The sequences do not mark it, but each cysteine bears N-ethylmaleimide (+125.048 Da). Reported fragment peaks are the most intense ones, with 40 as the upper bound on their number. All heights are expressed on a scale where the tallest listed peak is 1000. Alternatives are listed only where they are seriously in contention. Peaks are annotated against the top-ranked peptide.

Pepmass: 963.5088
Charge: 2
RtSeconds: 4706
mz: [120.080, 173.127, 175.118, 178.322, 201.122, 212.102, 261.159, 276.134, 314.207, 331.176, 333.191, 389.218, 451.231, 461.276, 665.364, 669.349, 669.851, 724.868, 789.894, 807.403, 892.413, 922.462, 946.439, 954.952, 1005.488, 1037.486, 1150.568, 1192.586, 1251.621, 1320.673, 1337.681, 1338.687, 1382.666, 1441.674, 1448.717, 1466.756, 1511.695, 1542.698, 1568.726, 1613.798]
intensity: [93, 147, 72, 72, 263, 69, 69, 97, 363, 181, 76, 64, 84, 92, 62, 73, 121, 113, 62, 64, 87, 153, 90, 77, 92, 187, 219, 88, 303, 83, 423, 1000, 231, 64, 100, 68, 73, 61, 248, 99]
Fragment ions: y2 +WK at 333.191, y12 at 1337.681, y12 2+ at 669.349, b2 +SL at 201.122, b3 +L at 314.207, b4 +F at 461.276, y12-NH3 at 1320.673, y13-NH3 at 1448.717, y13-NH3 2+ at 724.868, a2 at 173.127, int LFQ at 389.218, imm F at 120.080
Putative peptide: SLLFQPTGEDAHALLWK 0.90
Mods: none; Calculated mass: 1925.0047 Da; Mass error: -0.9 ppm; Bond coverage: 5 of 16

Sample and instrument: The study covers Yarrowia lipolytica and Rhodotorula toruloides. Peptides were produced with trypsin as the protease. Precursors were fragmented using HCD.